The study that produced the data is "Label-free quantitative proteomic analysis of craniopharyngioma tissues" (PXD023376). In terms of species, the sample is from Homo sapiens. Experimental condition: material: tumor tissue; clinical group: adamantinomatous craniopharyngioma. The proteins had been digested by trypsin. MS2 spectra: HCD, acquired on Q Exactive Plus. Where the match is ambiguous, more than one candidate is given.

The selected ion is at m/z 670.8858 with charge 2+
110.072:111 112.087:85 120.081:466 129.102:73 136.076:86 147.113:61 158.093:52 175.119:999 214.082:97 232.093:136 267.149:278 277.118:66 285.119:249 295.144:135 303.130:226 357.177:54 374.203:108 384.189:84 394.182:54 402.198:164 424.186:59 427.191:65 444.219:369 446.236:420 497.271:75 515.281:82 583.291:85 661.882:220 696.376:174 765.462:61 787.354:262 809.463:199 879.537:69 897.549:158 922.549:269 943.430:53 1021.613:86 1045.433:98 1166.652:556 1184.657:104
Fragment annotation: 175.12 y1, 444.22 y4, 232.09 b3, 303.13 b4, 402.20 b5, 515.28 b6, 897.55 b9, 1166.65 b12, 158.09 y1-NH3, 427.19 y4-NH3, 583.29 y5-NH3, 696.38 y6-NH3, 809.46 y7-NH3, 922.55 y8-NH3, 1021.61 y9-NH3, 214.08 b3-H2O, 285.12 b4-H2O, 384.19 b5-H2O, 497.27 b6-H2O, 879.54 b9-H2O, 374.20 a5, 661.88 precursor-H2O^2, 112.09 imm R-NH3
Call: SGSAVLLLRPGDR (confidence 0.99)
Formula: C57H101N19O18 | Monoisotopic mass: 1339.7572 Da | Matched intensity: 65% | Bonds covered: 6 of 12 | Taxon: Homo sapiens | Measured neutral mass: 1339.757 Da | Order taken from the database: S1-S3, L7-R9, P10-D12